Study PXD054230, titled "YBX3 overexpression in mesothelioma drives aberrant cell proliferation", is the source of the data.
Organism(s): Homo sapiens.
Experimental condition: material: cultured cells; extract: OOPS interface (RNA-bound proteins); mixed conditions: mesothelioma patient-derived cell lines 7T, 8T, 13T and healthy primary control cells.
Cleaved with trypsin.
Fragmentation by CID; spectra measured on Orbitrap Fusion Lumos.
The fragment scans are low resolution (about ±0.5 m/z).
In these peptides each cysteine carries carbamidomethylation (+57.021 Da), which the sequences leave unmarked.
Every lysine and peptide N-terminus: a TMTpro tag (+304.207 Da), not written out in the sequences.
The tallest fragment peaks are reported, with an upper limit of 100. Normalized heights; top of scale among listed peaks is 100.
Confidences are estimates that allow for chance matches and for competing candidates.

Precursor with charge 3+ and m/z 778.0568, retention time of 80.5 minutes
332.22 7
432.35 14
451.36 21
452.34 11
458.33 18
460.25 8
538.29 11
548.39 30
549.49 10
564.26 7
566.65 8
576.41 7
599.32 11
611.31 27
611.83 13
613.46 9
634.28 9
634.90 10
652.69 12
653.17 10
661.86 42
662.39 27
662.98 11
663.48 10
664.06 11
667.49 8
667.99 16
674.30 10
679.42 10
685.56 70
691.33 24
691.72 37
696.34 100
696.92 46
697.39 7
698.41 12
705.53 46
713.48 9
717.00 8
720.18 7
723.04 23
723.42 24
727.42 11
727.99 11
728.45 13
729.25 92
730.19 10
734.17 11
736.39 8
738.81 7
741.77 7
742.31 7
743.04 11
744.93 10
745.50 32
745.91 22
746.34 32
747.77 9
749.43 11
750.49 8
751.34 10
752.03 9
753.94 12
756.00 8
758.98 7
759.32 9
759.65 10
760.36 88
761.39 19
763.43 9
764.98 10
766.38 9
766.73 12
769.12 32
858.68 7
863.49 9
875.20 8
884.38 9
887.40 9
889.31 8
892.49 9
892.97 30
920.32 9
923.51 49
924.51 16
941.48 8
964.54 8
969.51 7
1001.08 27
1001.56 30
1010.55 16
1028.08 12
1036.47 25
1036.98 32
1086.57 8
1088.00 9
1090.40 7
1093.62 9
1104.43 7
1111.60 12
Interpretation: EAAGGNDSSGATSPINPAVALE
Confidence in the match: 0.90
Intensity explained: 24% | Bonds covered: 9 of 21 | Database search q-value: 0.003 | Protein: Neural cell adhesion molecule L1 (L1CAM, P32004) | Residues: 1236-1257 | Precursor neutral mass: 2331.149 Da | Stretches of unproven order: E1-A3, G4-A11, P17-V19, L21-E22
Fragment annotation:
- 332.22: y3
- 548.39: a3
- 576.41: b3
- 599.32: y6
- 661.86: b12++
- 696.34: b13-H2O++ or y7-NH3
- 705.53: b13++
- 713.48: y7
- 753.94: b14++
- 923.51: y9
- 924.51: y9 M+1
- 1001.08: b19++
- 1010.55: y10
- 1036.98: b20++
- 1111.60: y11